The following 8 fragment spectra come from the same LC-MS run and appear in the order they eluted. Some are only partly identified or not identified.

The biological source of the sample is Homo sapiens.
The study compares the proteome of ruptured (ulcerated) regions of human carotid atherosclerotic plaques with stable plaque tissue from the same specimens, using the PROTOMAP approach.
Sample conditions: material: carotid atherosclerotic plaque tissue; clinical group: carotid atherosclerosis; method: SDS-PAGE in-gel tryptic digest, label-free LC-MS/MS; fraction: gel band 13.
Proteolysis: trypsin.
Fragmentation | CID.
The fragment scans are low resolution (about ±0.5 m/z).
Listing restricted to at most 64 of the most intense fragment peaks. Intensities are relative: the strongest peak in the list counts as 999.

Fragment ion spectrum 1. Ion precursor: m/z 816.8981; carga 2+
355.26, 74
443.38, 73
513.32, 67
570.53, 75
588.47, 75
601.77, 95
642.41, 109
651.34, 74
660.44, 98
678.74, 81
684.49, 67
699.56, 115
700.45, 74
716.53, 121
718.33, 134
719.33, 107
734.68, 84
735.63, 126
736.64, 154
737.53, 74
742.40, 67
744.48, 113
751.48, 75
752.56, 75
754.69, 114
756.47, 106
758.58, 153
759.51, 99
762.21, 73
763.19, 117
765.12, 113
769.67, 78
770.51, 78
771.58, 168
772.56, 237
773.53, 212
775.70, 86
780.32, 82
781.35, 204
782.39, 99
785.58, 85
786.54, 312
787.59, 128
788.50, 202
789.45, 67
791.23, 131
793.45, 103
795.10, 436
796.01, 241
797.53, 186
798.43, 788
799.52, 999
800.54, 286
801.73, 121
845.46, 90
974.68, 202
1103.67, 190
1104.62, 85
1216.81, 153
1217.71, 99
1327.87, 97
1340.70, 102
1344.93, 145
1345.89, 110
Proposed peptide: C(cam)KQLEEEQQALQ(deam)K
Conf.: 0.65
Other contenders: C(cam)KQLEEEQQ(deam)ALQK [0.25]; C(cam)KQLEEEQ(deam)QALQK [0.05]
Localization is not certain.
Source protein: Tropomyosin beta chain (TPM2, P07951); Residues: 36-48
Peak identities under the best match:
355.26, 74 = unassigned
443.38, 73 = y4-NH3
513.32, 67 = b4-NH3
570.53, 75 = y5-H2O
588.47, 75 = y5
601.77, 95 = unassigned
642.41, 109 = b5-NH3
651.34, 74 = unassigned
660.44, 98 = unassigned
678.74, 81 = unassigned
684.49, 67 = unassigned
699.56, 115 = y6-NH3
700.45, 74 = unassigned
716.53, 121 = y6
718.33, 134 = unassigned
719.33, 107 = unassigned
734.68, 84 = unassigned
735.63, 126 = unassigned
736.64, 154 = unassigned
737.53, 74 = unassigned
742.40, 67 = unassigned
744.48, 113 = unassigned
751.48, 75 = unassigned
752.56, 75 = unassigned
754.69, 114 = unassigned
756.47, 106 = unassigned
758.58, 153 = unassigned
759.51, 99 = unassigned
762.21, 73 = unassigned
763.19, 117 = unassigned
765.12, 113 = unassigned
769.67, 78 = unassigned
770.51, 78 = b6-H2O
771.58, 168 = b6-NH3
772.56, 237 = unassigned
773.53, 212 = unassigned
775.70, 86 = unassigned
780.32, 82 = unassigned
781.35, 204 = unassigned
782.39, 99 = unassigned
785.58, 85 = unassigned
786.54, 312 = unassigned
787.59, 128 = unassigned
788.50, 202 = b6
789.45, 67 = b6 iso1
791.23, 131 = unassigned
793.45, 103 = unassigned
795.10, 436 = unassigned
796.01, 241 = unassigned
797.53, 186 = unassigned
798.43, 788 = unassigned
799.52, 999 = unassigned
800.54, 286 = unassigned
801.73, 121 = unassigned
845.46, 90 = y7
974.68, 202 = y8
1103.67, 190 = y9
1104.62, 85 = y9 iso1
1216.81, 153 = y10
1217.71, 99 = y10 iso1
1327.87, 97 = unassigned
1340.70, 102 = b11-NH3
1344.93, 145 = y11
1345.89, 110 = y11 iso1

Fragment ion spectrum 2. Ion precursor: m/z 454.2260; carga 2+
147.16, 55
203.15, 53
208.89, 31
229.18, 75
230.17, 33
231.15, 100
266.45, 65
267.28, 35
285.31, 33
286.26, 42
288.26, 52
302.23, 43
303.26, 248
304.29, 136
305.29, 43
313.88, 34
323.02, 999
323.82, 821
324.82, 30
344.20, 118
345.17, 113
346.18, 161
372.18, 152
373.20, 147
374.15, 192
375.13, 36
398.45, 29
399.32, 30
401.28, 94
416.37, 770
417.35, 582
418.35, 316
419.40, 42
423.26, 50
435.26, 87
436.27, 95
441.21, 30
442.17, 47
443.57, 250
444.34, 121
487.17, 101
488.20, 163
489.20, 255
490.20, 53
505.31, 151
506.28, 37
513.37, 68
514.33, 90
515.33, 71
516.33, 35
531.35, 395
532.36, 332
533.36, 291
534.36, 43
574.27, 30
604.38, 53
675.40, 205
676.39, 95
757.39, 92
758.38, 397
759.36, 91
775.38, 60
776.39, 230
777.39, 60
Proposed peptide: EQDDAKAK isolated at M+3
Conf.: 0.99
Formula: C36H61N11O16; Source protein: Coiled-coil domain-containing protein 141 (CCDC141, Q6ZP82); Residues: 593-600
Peak identities:
147.16, 55 = y1
203.15, 53 = unassigned
208.89, 31 = unassigned
229.18, 75 = unassigned
230.17, 33 = unassigned
231.15, 100 = unassigned
266.45, 65 = unassigned
267.28, 35 = unassigned
285.31, 33 = unassigned
286.26, 42 = unassigned
288.26, 52 = unassigned
302.23, 43 = unassigned
303.26, 248 = unassigned
304.29, 136 = unassigned
305.29, 43 = unassigned
313.88, 34 = unassigned
323.02, 999 = unassigned
323.82, 821 = unassigned
324.82, 30 = unassigned
344.20, 118 = b6 2+
345.17, 113 = unassigned
346.18, 161 = y3
372.18, 152 = unassigned
373.20, 147 = b3
374.15, 192 = unassigned
375.13, 36 = unassigned
398.45, 29 = unassigned
399.32, 30 = y4-H2O
401.28, 94 = unassigned
416.37, 770 = unassigned
417.35, 582 = y4
418.35, 316 = unassigned
419.40, 42 = unassigned
423.26, 50 = unassigned
435.26, 87 = unassigned
436.27, 95 = unassigned
441.21, 30 = unassigned
442.17, 47 = unassigned
443.57, 250 = unassigned
444.34, 121 = unassigned
487.17, 101 = unassigned
488.20, 163 = b4
489.20, 255 = unassigned
490.20, 53 = unassigned
505.31, 151 = unassigned
506.28, 37 = unassigned
513.37, 68 = unassigned
514.33, 90 = y5-H2O
515.33, 71 = unassigned
516.33, 35 = unassigned
531.35, 395 = unassigned
532.36, 332 = y5
533.36, 291 = unassigned
534.36, 43 = unassigned
574.27, 30 = unassigned
604.38, 53 = unassigned
675.40, 205 = unassigned
676.39, 95 = unassigned
757.39, 92 = y7-H2O
758.38, 397 = b7
759.36, 91 = b7 iso1
775.38, 60 = y7
776.39, 230 = unassigned
777.39, 60 = unassigned

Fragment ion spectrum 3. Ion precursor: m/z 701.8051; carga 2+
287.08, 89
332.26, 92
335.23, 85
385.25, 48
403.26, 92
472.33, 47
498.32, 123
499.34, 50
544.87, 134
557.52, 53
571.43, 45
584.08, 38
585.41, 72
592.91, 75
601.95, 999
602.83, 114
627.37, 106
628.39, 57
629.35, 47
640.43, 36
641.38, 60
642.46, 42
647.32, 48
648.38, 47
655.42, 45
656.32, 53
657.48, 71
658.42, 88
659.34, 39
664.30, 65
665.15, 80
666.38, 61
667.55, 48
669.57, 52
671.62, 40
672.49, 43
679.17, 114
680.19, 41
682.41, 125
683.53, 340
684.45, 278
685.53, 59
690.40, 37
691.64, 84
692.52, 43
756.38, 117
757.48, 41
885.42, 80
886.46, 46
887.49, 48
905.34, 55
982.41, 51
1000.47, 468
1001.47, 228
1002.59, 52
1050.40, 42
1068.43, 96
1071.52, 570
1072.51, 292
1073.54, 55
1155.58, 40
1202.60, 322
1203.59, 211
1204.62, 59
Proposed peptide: SLMAS(fo)EEEYSTK
Conf.: 0.90
Formula: C58H91N13O25S
Peak identities:
287.08, 89 = unassigned
332.26, 92 = b3
335.23, 85 = y3
385.25, 48 = b4-H2O
403.26, 92 = b4
472.33, 47 = unassigned
498.32, 123 = y4
499.34, 50 = y4 iso1
544.87, 134 = unassigned
557.52, 53 = unassigned
571.43, 45 = unassigned
584.08, 38 = unassigned
585.41, 72 = unassigned
592.91, 75 = unassigned
601.95, 999 = y10 2+
602.83, 114 = unassigned
627.37, 106 = y5
628.39, 57 = y5 iso1
629.35, 47 = unassigned
640.43, 36 = unassigned
641.38, 60 = unassigned
642.46, 42 = unassigned
647.32, 48 = b6
648.38, 47 = unassigned
655.42, 45 = unassigned
656.32, 53 = unassigned
657.48, 71 = unassigned
658.42, 88 = y11 2+
659.34, 39 = unassigned
664.30, 65 = unassigned
665.15, 80 = unassigned
666.38, 61 = unassigned
667.55, 48 = unassigned
669.57, 52 = unassigned
671.62, 40 = unassigned
672.49, 43 = unassigned
679.17, 114 = unassigned
680.19, 41 = unassigned
682.41, 125 = unassigned
683.53, 340 = unassigned
684.45, 278 = unassigned
685.53, 59 = unassigned
690.40, 37 = unassigned
691.64, 84 = unassigned
692.52, 43 = unassigned
756.38, 117 = y6
757.48, 41 = y6 iso1
885.42, 80 = y7
886.46, 46 = y7 iso1
887.49, 48 = b8-H2O
905.34, 55 = b8
982.41, 51 = y8-H2O
1000.47, 468 = y8
1001.47, 228 = y8 iso1
1002.59, 52 = unassigned
1050.40, 42 = b9-H2O
1068.43, 96 = b9
1071.52, 570 = y9
1072.51, 292 = y9 iso1
1073.54, 55 = unassigned
1155.58, 40 = b10
1202.60, 322 = y10
1203.59, 211 = y10 iso1
1204.62, 59 = unassigned

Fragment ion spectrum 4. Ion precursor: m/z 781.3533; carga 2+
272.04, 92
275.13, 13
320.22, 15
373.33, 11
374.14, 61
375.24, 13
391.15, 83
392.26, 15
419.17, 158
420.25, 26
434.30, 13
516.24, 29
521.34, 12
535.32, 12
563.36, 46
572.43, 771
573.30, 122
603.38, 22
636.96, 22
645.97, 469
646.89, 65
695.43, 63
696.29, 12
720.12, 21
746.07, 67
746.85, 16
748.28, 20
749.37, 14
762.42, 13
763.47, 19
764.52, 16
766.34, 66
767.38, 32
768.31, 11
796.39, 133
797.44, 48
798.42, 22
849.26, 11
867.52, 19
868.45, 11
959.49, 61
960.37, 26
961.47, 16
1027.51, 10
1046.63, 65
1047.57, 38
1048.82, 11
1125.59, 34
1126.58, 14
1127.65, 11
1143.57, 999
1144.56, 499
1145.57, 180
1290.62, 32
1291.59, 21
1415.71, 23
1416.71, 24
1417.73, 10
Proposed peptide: GDVFPSYTC(cam)TC(pam)LK
Conf.: 0.75
Other contenders: something else [0.25]
Peak identities:
272.04, 92 = b3
275.13, 13 = unassigned
320.22, 15 = unassigned
373.33, 11 = unassigned
374.14, 61 = unassigned
375.24, 13 = unassigned
391.15, 83 = a4
392.26, 15 = unassigned
419.17, 158 = b4
420.25, 26 = b4 iso1
434.30, 13 = y3
516.24, 29 = b5
521.34, 12 = unassigned
535.32, 12 = y4
563.36, 46 = y9-H2O 2+
572.43, 771 = y9 2+
573.30, 122 = unassigned
603.38, 22 = b6
636.96, 22 = y10-H2O 2+
645.97, 469 = y10 2+
646.89, 65 = unassigned
695.43, 63 = unassigned
696.29, 12 = unassigned
720.12, 21 = unassigned
746.07, 67 = unassigned
746.85, 16 = unassigned
748.28, 20 = unassigned
749.37, 14 = unassigned
762.42, 13 = unassigned
763.47, 19 = unassigned
764.52, 16 = unassigned
766.34, 66 = b7
767.38, 32 = b7 iso1
768.31, 11 = unassigned
796.39, 133 = y6
797.44, 48 = y6 iso1
798.42, 22 = unassigned
849.26, 11 = unassigned
867.52, 19 = unassigned
868.45, 11 = unassigned
959.49, 61 = y7
960.37, 26 = y7 iso1
961.47, 16 = unassigned
1027.51, 10 = unassigned
1046.63, 65 = y8
1047.57, 38 = y8 iso1
1048.82, 11 = unassigned
1125.59, 34 = y9-H2O
1126.58, 14 = unassigned
1127.65, 11 = unassigned
1143.57, 999 = y9
1144.56, 499 = y9 iso1
1145.57, 180 = unassigned
1290.62, 32 = y10
1291.59, 21 = y10 iso1
1415.71, 23 = b12
1416.71, 24 = b12 iso1
1417.73, 10 = unassigned

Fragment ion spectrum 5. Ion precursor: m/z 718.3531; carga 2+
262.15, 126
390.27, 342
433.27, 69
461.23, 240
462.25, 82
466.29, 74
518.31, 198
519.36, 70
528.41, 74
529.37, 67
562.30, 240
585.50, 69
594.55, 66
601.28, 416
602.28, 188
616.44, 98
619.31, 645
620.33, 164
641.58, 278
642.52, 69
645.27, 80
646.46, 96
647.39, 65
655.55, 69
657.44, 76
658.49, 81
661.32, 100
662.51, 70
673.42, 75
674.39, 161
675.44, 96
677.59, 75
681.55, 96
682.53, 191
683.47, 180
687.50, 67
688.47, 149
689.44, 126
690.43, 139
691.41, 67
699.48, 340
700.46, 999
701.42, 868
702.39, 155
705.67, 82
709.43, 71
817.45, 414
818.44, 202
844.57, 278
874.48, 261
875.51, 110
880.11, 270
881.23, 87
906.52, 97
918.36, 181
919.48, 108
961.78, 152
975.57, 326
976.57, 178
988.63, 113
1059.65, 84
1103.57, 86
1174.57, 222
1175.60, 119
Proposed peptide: (fo)-M(ox)WVTGVVTQGASR
Conf.: 0.90
Formula: C61H98N18O20S; Source protein: Lactadherin (MFGE8, Q08431); Residues: 136-148
Peak identities:
262.15, 126 = y2
390.27, 342 = y4
433.27, 69 = a3
461.23, 240 = b3
462.25, 82 = b3 iso1
466.29, 74 = unassigned
518.31, 198 = y5
519.36, 70 = y5 iso1
528.41, 74 = unassigned
529.37, 67 = unassigned
562.30, 240 = b4
585.50, 69 = unassigned
594.55, 66 = unassigned
601.28, 416 = b5-H2O
602.28, 188 = unassigned
616.44, 98 = unassigned
619.31, 645 = y6 or b5
620.33, 164 = unassigned
641.58, 278 = unassigned
642.52, 69 = unassigned
645.27, 80 = unassigned
646.46, 96 = unassigned
647.39, 65 = unassigned
655.55, 69 = unassigned
657.44, 76 = unassigned
658.49, 81 = unassigned
661.32, 100 = unassigned
662.51, 70 = unassigned
673.42, 75 = unassigned
674.39, 161 = unassigned
675.44, 96 = unassigned
677.59, 75 = unassigned
681.55, 96 = unassigned
682.53, 191 = unassigned
683.47, 180 = unassigned
687.50, 67 = unassigned
688.47, 149 = unassigned
689.44, 126 = unassigned
690.43, 139 = unassigned
691.41, 67 = unassigned
699.48, 340 = unassigned
700.46, 999 = y7-H2O or b6-H2O
701.42, 868 = unassigned
702.39, 155 = unassigned
705.67, 82 = unassigned
709.43, 71 = precursor-H2O 2+
817.45, 414 = y8
818.44, 202 = y8 iso1
844.57, 278 = unassigned
874.48, 261 = y9
875.51, 110 = y9 iso1
880.11, 270 = unassigned
881.23, 87 = unassigned
906.52, 97 = unassigned
918.36, 181 = b8
919.48, 108 = b8 iso1
961.78, 152 = unassigned
975.57, 326 = y10
976.57, 178 = y10 iso1
988.63, 113 = unassigned
1059.65, 84 = unassigned
1103.57, 86 = b10
1174.57, 222 = b11
1175.60, 119 = b11 iso1

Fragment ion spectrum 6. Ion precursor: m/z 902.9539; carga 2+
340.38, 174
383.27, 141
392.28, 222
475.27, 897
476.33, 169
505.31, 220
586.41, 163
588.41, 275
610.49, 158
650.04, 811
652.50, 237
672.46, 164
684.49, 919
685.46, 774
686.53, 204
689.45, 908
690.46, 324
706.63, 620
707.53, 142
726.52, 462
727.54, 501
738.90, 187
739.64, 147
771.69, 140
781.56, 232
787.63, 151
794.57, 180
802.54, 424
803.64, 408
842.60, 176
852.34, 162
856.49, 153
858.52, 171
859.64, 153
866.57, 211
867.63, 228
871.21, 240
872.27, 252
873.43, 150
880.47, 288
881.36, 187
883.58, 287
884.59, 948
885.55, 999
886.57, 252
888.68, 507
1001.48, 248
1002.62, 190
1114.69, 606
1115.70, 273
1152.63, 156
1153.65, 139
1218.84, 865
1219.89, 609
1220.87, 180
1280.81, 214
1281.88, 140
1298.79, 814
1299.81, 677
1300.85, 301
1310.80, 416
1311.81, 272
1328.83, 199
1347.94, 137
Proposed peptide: TPEEEPLN(deam)LEGLVAHR
Conf.: 0.60
Other contenders: something else [0.40]
Peak identities:
340.38, 174 = unassigned
383.27, 141 = y3
392.28, 222 = unassigned
475.27, 897 = unassigned
476.33, 169 = unassigned
505.31, 220 = y9 2+
586.41, 163 = b5
588.41, 275 = unassigned
610.49, 158 = y11 2+
650.04, 811 = unassigned
652.50, 237 = y6
672.46, 164 = unassigned
684.49, 919 = unassigned
685.46, 774 = unassigned
686.53, 204 = unassigned
689.45, 908 = unassigned
690.46, 324 = unassigned
706.63, 620 = unassigned
707.53, 142 = unassigned
726.52, 462 = unassigned
727.54, 501 = unassigned
738.90, 187 = unassigned
739.64, 147 = y13 2+
771.69, 140 = unassigned
781.56, 232 = y7
787.63, 151 = unassigned
794.57, 180 = unassigned
802.54, 424 = unassigned
803.64, 408 = unassigned
842.60, 176 = unassigned
852.34, 162 = y15 2+
856.49, 153 = unassigned
858.52, 171 = unassigned
859.64, 153 = unassigned
866.57, 211 = unassigned
867.63, 228 = unassigned
871.21, 240 = unassigned
872.27, 252 = unassigned
873.43, 150 = unassigned
880.47, 288 = unassigned
881.36, 187 = unassigned
883.58, 287 = unassigned
884.59, 948 = unassigned
885.55, 999 = unassigned
886.57, 252 = unassigned
888.68, 507 = unassigned
1001.48, 248 = unassigned
1002.62, 190 = unassigned
1114.69, 606 = unassigned
1115.70, 273 = unassigned
1152.63, 156 = unassigned
1153.65, 139 = unassigned
1218.84, 865 = unassigned
1219.89, 609 = unassigned
1220.87, 180 = unassigned
1280.81, 214 = unassigned
1281.88, 140 = unassigned
1298.79, 814 = unassigned
1299.81, 677 = unassigned
1300.85, 301 = unassigned
1310.80, 416 = unassigned
1311.81, 272 = unassigned
1328.83, 199 = unassigned
1347.94, 137 = unassigned

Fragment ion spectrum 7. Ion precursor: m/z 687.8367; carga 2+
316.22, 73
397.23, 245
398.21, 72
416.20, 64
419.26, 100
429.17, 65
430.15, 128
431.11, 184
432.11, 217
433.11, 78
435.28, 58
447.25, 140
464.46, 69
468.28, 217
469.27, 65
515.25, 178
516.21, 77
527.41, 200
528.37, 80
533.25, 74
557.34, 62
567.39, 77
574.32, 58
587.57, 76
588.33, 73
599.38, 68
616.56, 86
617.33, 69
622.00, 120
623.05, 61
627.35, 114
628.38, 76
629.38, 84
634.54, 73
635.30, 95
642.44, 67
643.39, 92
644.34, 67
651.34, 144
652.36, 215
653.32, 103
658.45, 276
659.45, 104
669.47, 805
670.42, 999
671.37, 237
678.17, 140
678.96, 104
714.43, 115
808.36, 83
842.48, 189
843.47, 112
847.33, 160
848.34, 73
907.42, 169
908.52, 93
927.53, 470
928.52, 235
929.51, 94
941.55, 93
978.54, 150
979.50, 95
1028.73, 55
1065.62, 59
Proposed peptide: (fo)-NFGSVQFVASYK
Conf.: 0.45
Other contenders: NFGS(fo)VQFVASYK [0.45]
Localization is not certain.
Source protein: Lactadherin (MFGE8, Q08431); Residues: 309-320
Peak identities under the best match:
316.22, 73 = unassigned
397.23, 245 = y3
398.21, 72 = y3 iso1
416.20, 64 = b4-H2O
419.26, 100 = unassigned
429.17, 65 = unassigned
430.15, 128 = unassigned
431.11, 184 = unassigned
432.11, 217 = unassigned
433.11, 78 = unassigned
435.28, 58 = unassigned
447.25, 140 = unassigned
464.46, 69 = unassigned
468.28, 217 = y4
469.27, 65 = y4 iso1
515.25, 178 = b5-H2O
516.21, 77 = unassigned
527.41, 200 = unassigned
528.37, 80 = unassigned
533.25, 74 = b5
557.34, 62 = unassigned
567.39, 77 = y5
574.32, 58 = unassigned
587.57, 76 = unassigned
588.33, 73 = unassigned
599.38, 68 = unassigned
616.56, 86 = unassigned
617.33, 69 = unassigned
622.00, 120 = unassigned
623.05, 61 = unassigned
627.35, 114 = unassigned
628.38, 76 = unassigned
629.38, 84 = unassigned
634.54, 73 = unassigned
635.30, 95 = unassigned
642.44, 67 = unassigned
643.39, 92 = b6-H2O
644.34, 67 = unassigned
651.34, 144 = unassigned
652.36, 215 = unassigned
653.32, 103 = unassigned
658.45, 276 = unassigned
659.45, 104 = unassigned
669.47, 805 = unassigned
670.42, 999 = unassigned
671.37, 237 = unassigned
678.17, 140 = unassigned
678.96, 104 = unassigned
714.43, 115 = y6
808.36, 83 = b7
842.48, 189 = y7
843.47, 112 = y7 iso1
847.33, 160 = unassigned
848.34, 73 = unassigned
907.42, 169 = b8
908.52, 93 = b8 iso1
927.53, 470 = unassigned
928.52, 235 = unassigned
929.51, 94 = unassigned
941.55, 93 = y8
978.54, 150 = b9
979.50, 95 = b9 iso1
1028.73, 55 = unassigned
1065.62, 59 = b10

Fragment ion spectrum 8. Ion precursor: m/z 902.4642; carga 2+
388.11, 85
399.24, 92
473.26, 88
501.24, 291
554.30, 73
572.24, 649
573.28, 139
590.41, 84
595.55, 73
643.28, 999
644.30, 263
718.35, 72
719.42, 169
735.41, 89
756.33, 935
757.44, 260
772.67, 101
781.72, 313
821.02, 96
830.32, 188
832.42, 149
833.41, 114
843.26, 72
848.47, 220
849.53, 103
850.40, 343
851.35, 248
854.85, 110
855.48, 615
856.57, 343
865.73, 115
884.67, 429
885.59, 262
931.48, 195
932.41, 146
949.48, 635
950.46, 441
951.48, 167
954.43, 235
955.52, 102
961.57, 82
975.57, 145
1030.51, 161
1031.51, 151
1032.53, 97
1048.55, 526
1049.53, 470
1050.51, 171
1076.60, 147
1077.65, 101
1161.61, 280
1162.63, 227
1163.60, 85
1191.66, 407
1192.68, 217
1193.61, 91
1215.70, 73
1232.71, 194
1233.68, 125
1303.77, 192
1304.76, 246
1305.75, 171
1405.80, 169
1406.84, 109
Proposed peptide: (fo)-LEKTIDDLEETLASAK
Conf.: 0.75
Other contenders: LEK(fo)TIDDLEETLASAK [0.15]
Localization is not certain.
Peak identities under the best match:
388.11, 85 = unassigned
399.24, 92 = b3
473.26, 88 = unassigned
501.24, 291 = unassigned
554.30, 73 = unassigned
572.24, 649 = unassigned
573.28, 139 = unassigned
590.41, 84 = y6
595.55, 73 = b5-H2O
643.28, 999 = unassigned
644.30, 263 = unassigned
718.35, 72 = unassigned
719.42, 169 = y7
735.41, 89 = unassigned
756.33, 935 = unassigned
757.44, 260 = unassigned
772.67, 101 = unassigned
781.72, 313 = unassigned
821.02, 96 = unassigned
830.32, 188 = unassigned
832.42, 149 = unassigned
833.41, 114 = unassigned
843.26, 72 = b7
848.47, 220 = y8
849.53, 103 = y8 iso1
850.40, 343 = unassigned
851.35, 248 = unassigned
854.85, 110 = unassigned
855.48, 615 = unassigned
856.57, 343 = unassigned
865.73, 115 = unassigned
884.67, 429 = unassigned
885.59, 262 = unassigned
931.48, 195 = unassigned
932.41, 146 = unassigned
949.48, 635 = unassigned
950.46, 441 = unassigned
951.48, 167 = unassigned
954.43, 235 = unassigned
955.52, 102 = unassigned
961.57, 82 = y9
975.57, 145 = unassigned
1030.51, 161 = unassigned
1031.51, 151 = unassigned
1032.53, 97 = unassigned
1048.55, 526 = unassigned
1049.53, 470 = unassigned
1050.51, 171 = unassigned
1076.60, 147 = y10
1077.65, 101 = y10 iso1
1161.61, 280 = unassigned
1162.63, 227 = unassigned
1163.60, 85 = unassigned
1191.66, 407 = y11
1192.68, 217 = y11 iso1
1193.61, 91 = unassigned
1215.70, 73 = unassigned
1232.71, 194 = unassigned
1233.68, 125 = unassigned
1303.77, 192 = unassigned
1304.76, 246 = y12
1305.75, 171 = y12 iso1
1405.80, 169 = y13
1406.84, 109 = y13 iso1